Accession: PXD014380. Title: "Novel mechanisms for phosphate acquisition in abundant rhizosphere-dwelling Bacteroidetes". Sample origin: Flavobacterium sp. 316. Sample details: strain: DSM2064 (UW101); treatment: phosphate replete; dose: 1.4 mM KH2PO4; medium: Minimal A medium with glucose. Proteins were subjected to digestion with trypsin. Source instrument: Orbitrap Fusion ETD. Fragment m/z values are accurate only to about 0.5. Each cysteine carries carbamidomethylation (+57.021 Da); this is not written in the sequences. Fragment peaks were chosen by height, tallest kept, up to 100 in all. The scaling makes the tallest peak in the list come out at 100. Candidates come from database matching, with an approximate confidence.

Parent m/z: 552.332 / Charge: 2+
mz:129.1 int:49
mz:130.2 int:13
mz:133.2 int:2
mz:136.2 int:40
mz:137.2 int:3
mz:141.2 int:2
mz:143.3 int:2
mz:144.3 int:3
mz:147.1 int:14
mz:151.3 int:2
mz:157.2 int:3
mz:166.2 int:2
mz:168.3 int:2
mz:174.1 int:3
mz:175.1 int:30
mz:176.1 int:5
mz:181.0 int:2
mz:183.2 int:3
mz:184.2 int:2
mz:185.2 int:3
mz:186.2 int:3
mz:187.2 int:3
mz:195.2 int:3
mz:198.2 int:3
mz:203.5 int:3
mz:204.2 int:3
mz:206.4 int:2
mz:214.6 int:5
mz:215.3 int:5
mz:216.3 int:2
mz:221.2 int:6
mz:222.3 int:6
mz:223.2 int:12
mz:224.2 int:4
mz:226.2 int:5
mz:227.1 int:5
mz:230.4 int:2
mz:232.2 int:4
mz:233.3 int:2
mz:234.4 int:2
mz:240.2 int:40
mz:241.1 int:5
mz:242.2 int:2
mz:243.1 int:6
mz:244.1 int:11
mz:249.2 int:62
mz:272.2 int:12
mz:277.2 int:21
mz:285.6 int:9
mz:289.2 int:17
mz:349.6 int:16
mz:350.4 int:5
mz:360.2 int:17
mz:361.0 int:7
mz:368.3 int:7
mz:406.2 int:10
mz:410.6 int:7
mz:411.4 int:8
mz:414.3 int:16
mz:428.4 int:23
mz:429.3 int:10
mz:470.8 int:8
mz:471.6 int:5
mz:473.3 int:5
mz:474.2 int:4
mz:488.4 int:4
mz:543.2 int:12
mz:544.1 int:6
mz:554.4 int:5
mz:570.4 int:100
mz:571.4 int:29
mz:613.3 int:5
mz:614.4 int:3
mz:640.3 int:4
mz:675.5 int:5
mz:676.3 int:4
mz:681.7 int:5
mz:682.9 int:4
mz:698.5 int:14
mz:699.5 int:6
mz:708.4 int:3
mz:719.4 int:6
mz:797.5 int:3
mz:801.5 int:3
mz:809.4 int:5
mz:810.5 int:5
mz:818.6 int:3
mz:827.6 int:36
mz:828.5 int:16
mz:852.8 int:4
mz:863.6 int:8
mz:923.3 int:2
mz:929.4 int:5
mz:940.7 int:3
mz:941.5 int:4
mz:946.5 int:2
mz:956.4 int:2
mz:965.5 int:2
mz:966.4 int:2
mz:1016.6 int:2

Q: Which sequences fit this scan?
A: YLEKPLKGR [confident]

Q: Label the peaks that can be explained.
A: {"175.1": "y1", "232.2": "y2", "360.2": "y3", "473.3": "y4", "570.4": "y5", "285.6": "y5^2", "698.5": "y6", "349.6": "y6^2", "827.6": "y7", "414.3": "y7^2", "940.7": "y8", "470.8": "y8^2", "277.2": "b2", "406.2": "b3", "157.2": "y1-H2O", "810.5": "y7-NH3", "613.3": "b5-H2O", "249.2": "a2", "543.2": "prec-H2O^2", "571.4": "y5+i", "699.5": "y6+i", "828.5": "y7+i"}